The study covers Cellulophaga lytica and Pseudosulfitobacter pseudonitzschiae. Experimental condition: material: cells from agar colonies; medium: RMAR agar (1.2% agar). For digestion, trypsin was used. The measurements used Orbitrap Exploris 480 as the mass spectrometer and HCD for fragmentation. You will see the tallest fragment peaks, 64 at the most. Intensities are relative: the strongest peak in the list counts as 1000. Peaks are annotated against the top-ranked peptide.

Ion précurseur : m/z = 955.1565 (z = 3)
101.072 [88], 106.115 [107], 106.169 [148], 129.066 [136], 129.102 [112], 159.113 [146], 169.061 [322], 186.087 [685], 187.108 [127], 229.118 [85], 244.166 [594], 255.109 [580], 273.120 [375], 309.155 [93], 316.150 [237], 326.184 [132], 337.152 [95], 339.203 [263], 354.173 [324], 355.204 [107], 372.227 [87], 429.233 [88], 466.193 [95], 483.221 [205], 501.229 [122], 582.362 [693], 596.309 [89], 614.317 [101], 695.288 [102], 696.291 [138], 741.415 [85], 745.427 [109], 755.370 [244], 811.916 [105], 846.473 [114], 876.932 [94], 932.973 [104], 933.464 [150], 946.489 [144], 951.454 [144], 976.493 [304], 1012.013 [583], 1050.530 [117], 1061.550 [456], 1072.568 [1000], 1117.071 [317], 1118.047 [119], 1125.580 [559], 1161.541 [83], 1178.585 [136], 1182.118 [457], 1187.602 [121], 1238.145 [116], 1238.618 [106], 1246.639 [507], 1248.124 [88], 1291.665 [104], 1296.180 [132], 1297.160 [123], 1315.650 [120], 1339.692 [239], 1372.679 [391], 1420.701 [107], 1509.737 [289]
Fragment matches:
| m/z | ion |
|---|---|
| 244.17 | y2+ +PK |
| 372.23 | y3+ +Q |
| 582.36 | y5+ +PI |
| 745.43 | y6+ +Y |
| 846.47 | y7+ +T |
| 1072.57 | y9+ +PE |
| 1187.60 | y10+ +D |
| 1315.65 | y12+ +GA |
| 1372.68 | y13+ +G |
| 1509.74 | y14+ +H |
| 755.37 | y14++ |
| 811.92 | y15++ +I |
| 932.97 | y17++ +LE |
| 976.49 | y18++ +S |
| 1012.01 | y19++ +A |
| 1061.55 | y20++ +V |
| 1125.58 | y21++ +Q |
| 1182.12 | y22++ +I |
| 1296.18 | y24++ +VE |
| 1339.69 | y25++ +S |
| 186.09 | b2+ +GQ |
| 273.12 | b3+ +S |
| 501.23 | b5+ +VE |
| 614.32 | b6+ +I |
| 129.10 | y1-H2O+ |
| 1117.07 | y21-NH3++ |
| 169.06 | b2-NH3+ |
| 255.11 | b3-H2O+ |
| 483.22 | b5-H2O+ |
| 596.31 | b6-H2O+ |
| 129.07 | internal GA |
| 159.11 | internal SV-CO |
| 187.11 | internal SV |
| 229.12 | internal VE |
| 316.15 | internal SVE |
| 339.20 | internal PIQ |
| 429.23 | internal SVEI |
| 101.07 | imm. Q |
Rank 1: GQSVEIQVASLEIHGGADPETYPIQPK
Match confidence: very high, 99%
Other contenders: none close
Modified residues: none; Molecular formula: C126H199N33O43; Error: +2.7 ppm; Protein's organism: Cellulophaga lytica